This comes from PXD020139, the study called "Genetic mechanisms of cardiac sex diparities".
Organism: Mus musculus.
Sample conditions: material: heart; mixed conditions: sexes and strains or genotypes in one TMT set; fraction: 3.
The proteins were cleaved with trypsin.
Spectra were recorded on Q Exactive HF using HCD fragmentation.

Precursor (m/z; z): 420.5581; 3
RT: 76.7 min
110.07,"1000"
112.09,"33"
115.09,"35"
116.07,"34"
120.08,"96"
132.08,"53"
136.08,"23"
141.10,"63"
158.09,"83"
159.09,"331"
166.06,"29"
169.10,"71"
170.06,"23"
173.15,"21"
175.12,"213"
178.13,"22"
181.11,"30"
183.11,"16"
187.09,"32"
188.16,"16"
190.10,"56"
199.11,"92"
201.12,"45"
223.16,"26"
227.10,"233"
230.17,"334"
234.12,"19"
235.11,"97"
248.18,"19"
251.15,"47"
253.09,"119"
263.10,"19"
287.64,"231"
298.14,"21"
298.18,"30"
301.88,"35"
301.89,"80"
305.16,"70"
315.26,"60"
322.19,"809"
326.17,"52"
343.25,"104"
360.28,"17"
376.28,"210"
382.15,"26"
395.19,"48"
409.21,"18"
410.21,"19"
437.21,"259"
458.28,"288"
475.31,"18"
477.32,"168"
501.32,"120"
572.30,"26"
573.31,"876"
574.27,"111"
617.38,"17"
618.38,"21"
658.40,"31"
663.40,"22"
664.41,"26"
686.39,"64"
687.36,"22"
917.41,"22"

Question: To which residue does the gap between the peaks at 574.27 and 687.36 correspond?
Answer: The step is 113.09; leucine or isoleucine (L/I) has residue mass 113.08 and matches it.

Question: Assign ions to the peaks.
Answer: 175.12 = y1 +R, 322.19 = y2 +F, 437.21 = y3 +D, 574.27 = y4 +H, 287.64 = y4++, 687.36 = y5 +L, 917.41 = y7 +DD, 343.25 = b1 +[TMT6plex]-I, 458.28 = b2 +D, 573.31 = b3 +D, 686.39 = b4 +L, 158.09 = y1-NH3, 305.16 = y2-NH3, 315.26 = a1, 658.40 = a4, 223.16 = internal-LH-CO, 235.11 = internal-DF-CO, 251.15 = internal-LH, 253.09 = internal-HD, 263.10 = internal-DF, 110.07 = immonium H, 112.09 = immonium R-NH3, 120.08 = immonium F, 230.17 = cleaved tag

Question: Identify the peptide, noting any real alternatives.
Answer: [TMT6plex]-IDDLHDFR [99%]